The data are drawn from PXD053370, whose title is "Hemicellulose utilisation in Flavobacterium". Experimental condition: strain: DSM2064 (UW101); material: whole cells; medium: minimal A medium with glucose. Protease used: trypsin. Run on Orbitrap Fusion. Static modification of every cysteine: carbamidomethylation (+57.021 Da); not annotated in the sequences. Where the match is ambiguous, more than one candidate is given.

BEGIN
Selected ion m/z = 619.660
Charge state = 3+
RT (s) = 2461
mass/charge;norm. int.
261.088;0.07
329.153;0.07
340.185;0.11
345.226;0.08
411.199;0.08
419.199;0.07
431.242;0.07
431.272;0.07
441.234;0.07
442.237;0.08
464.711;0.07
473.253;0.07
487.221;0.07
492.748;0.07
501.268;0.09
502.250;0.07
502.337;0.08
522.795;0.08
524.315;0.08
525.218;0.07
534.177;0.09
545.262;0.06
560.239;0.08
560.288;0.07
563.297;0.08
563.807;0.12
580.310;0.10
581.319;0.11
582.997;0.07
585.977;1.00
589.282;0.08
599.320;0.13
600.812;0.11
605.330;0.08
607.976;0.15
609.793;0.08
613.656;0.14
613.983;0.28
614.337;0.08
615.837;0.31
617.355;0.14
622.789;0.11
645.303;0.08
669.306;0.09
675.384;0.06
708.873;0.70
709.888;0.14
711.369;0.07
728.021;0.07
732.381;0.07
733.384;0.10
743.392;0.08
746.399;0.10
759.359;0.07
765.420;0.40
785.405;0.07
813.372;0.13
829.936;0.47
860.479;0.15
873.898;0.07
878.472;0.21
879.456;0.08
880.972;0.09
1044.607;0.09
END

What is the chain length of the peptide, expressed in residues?
Residues: 16.

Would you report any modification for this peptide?
No modifications to list.

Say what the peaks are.
502.337 -> y(4); 617.355 -> y(5) +D; 732.381 -> y(6) +D; 860.479 -> y(7) +K; 1044.607 -> y(9) +LA; 522.795 -> y(9) 2+; 580.310 -> y(10) 2+ +D; 615.837 -> y(11) 2+ +A; 708.873 -> y(12) 2+ +W; 765.420 -> y(13) 2+ +L; 829.936 -> y(14) 2+ +E; 878.472 -> y(15) 2+ +P; 585.977 -> y(15) 3+; 441.234 -> b(4); 813.372 -> b(7) +WAD; 563.297 -> b(10) 2+ +LAK; 785.405 -> b(14) 2+; 669.306 -> b(12)-H2O 2+; 613.656 -> precursor-H2O 3+; 613.983 -> precursor-NH3 3+; 340.185 -> internal-PEL

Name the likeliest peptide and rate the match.
TPELWADLAKDDITLR (99%)